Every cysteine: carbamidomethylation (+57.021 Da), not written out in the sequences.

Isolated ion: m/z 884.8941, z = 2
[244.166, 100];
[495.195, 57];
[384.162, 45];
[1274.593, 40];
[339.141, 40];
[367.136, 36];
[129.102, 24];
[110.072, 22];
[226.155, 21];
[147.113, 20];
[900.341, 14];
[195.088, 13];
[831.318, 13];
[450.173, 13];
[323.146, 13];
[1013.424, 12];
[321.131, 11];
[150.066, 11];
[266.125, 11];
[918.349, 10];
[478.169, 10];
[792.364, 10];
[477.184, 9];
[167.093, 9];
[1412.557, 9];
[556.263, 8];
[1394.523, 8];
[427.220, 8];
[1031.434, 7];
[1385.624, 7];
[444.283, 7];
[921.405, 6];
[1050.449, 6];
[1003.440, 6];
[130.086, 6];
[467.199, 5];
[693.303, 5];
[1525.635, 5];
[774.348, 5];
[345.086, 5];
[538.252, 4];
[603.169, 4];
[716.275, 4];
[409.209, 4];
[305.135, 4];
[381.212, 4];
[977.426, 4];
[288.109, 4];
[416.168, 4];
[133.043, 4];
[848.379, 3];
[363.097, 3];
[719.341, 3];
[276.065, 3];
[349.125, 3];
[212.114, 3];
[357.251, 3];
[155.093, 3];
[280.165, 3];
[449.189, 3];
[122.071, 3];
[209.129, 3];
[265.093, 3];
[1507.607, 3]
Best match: GDGHQPTVEECDSIPK (0.99)
Modified residues: only the fixed ones
Elemental formula: C72H113N21O29S
Theoretical neutral mass: 1767.7734 Da
Matched intensity: 72%
Ion assignments:
147.113 → y1
244.166 → y2
357.251 → y3
444.283 → y4
719.341 → y6
848.379 → y7
977.426 → y8
1274.593 → y11
367.136 → b4
495.195 → b5
792.364 → b8
921.405 → b9
1050.449 → b10
1525.635 → b14
129.102 → y1-H2O
130.086 → y1-NH3
226.155 → y2-H2O
1385.624 → y12-NH3
349.125 → b4-H2O
477.184 → b5-H2O
478.169 → b5-NH3
774.348 → b8-H2O
1394.523 → b13-H2O
1507.607 → b14-H2O
339.141 → a4
467.199 → a5
167.093 → GH-CO internal
195.088 → GH internal
266.125 → HQ internal
276.065 → CD internal
323.146 → GHQ internal
345.086 → CDS-H2O internal
363.097 → CDS internal
427.220 → PTVE internal
556.263 → PTVEE internal
110.072 → imm(H)
133.043 → imm(C(cam))

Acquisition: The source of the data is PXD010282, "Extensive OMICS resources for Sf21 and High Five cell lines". Species listed for the study: Spodoptera frugiperda and Trichoplusia ni. Sample conditions: strain: Sf21; material: cells; extract: tryptic peptides, high pH reversed-phase prefractionated; method: MaxQuant Andromeda peak list, HCD FTMS. The proteins were cleaved with trypsin. The software merged each recognised isotope cluster into one peak at charge 1.